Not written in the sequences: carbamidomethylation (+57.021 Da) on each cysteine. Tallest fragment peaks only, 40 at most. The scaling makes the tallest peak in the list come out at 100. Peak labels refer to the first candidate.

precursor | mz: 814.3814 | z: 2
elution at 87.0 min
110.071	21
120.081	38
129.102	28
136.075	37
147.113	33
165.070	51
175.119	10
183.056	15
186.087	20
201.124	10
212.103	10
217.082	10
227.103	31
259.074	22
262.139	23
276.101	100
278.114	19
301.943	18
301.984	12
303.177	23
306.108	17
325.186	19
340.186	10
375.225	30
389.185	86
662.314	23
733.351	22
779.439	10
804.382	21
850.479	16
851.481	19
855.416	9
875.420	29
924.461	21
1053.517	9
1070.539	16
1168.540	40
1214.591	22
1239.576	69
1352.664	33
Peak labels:
- 147.113: y1 +K
- 262.139: y2 +D
- 375.225: y3 +L
- 924.461: y8
- 1053.517: y9 +E
- 1168.540: y10 +D
- 1239.576: y11 +A
- 1352.664: y12 +L
- 276.101: b2 +M(ox)Q
- 389.185: b3 +L
- 129.102: y1-18
- 212.103: b2-64
- 259.074: b2-17
- 325.186: b3-64
- 201.124: internal TV
- 217.082: internal ES
- 120.081: F immonium
Call: M(ox)QLADESFDTVLDK
Match probability: 0.99
Mods: oxidation on M1
Calculated monoisotopic mass: 1626.7447 Da
Share of listed intensity explained: 55%
Observed mass: 1626.748 Da
Order not shown by the fragments: M1-Q2, S7-V11

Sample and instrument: Origin (species): Arabidopsis thaliana. The protease used was trypsin. Precursors were fragmented using HCD; instrument: Q Exactive HF.